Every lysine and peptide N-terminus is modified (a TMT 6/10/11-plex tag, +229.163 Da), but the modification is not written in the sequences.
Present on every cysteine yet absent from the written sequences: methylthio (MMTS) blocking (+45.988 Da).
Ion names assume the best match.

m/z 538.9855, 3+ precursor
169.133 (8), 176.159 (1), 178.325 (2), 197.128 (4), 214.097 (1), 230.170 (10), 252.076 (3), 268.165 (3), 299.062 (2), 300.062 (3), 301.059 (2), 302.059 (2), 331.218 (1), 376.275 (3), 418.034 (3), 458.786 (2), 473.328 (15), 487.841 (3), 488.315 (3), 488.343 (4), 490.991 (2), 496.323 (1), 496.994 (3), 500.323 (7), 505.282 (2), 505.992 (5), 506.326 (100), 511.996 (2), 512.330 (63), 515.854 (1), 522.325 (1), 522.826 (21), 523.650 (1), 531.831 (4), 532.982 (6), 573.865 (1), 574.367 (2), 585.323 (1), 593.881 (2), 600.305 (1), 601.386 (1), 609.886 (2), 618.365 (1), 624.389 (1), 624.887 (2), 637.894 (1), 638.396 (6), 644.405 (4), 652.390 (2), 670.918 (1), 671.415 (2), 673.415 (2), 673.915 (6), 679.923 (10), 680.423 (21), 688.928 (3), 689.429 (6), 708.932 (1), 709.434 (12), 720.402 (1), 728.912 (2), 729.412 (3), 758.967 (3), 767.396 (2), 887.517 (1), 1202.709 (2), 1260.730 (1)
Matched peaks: 230.170 whole tag | 331.218 b1 | 376.275 y1 | 473.328 y2 | 488.315 b5 2+ | 505.282 b3 | 506.326 precursor-H3PO4 3+ | 522.826 b6-H3PO4 2+ | 532.982 precursor-H2O 3+ | 593.881 y7-H3PO4 2+ | 618.365 b4
Peptide candidates:
1. TSSIKS[Phospho]PK [99%]
Theoretical neutral mass: 1613.9362 Da; Precursor error: -1.0 ppm; Matched intensity: 41%; Bonds covered: 6 of 7; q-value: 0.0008; Precursor neutral mass: 1613.935 Da

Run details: Origin (species): Mus musculus. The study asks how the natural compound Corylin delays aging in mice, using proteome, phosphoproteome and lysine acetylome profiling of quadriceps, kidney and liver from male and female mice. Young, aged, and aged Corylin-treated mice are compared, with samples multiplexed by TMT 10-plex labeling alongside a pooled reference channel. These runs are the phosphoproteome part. The proteins underwent trypsin digestion. Instrument: Orbitrap Fusion Lumos.